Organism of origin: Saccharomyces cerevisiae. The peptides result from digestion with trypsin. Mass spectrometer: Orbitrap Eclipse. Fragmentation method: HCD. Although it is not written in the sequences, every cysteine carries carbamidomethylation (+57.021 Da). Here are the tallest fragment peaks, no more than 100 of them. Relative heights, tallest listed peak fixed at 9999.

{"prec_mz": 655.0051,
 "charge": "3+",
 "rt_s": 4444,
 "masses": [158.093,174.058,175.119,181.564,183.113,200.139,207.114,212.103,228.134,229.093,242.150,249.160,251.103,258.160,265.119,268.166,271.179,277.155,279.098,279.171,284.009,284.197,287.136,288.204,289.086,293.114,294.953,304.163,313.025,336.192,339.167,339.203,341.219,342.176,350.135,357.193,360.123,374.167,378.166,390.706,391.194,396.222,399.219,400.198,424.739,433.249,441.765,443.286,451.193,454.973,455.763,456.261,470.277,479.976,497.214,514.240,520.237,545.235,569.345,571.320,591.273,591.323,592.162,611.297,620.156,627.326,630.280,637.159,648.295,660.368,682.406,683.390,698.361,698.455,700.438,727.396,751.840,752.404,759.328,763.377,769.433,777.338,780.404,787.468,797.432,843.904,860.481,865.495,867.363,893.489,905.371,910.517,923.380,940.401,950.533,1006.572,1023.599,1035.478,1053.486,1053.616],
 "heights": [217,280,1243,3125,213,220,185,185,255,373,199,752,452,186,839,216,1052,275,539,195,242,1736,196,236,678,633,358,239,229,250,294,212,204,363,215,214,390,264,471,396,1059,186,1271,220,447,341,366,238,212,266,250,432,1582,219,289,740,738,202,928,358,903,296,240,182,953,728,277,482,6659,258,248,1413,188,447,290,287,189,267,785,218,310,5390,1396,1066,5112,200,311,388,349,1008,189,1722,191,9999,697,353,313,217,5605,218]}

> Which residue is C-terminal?
The residue is arginine (R).

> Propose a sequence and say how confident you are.
LK(ac)WVNNILYEGAESER - high or (ac)-LKWVNNILYEGAESER - very low

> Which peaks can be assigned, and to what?
158.093: y1-17, 175.119: y1, 200.139: NI-28 internal, 228.134: NI internal, 229.093: NN internal, 249.160: LY-28 internal, 265.119: YE-28 internal, 277.155: LY internal, 284.197: b2, 287.136: y2-17, 293.114: YE internal, 304.163: y2, 341.219: NIL internal, 342.176: NNI internal, 350.135: YEG internal, 357.193: K(ac)W internal, 374.167: y3-17, 390.706: b6-17(2+), 391.194: y3, 399.219: b6(2+), 400.198: WVN internal, 455.763: b7(2+), 456.261: K(ac)WV internal, 470.277: b3, 514.240: WVNN internal, 520.237: y4, 569.345: b4, 591.273: y5, 630.280: y6-18, 648.295: y6, 683.390: b5, 759.328: y7-18, 769.433: a6, 777.338: y7, 780.404: b6-17, 797.432: b6, 893.489: b7-17, 910.517: b7, 923.380: y8-17, 940.401: y8, 1006.572: b8-17, 1023.599: b8, 1035.478: y9-18, 1053.486: y9

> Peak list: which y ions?
y1, y2, y3, y4, y5, y6, y7, y8 and y9.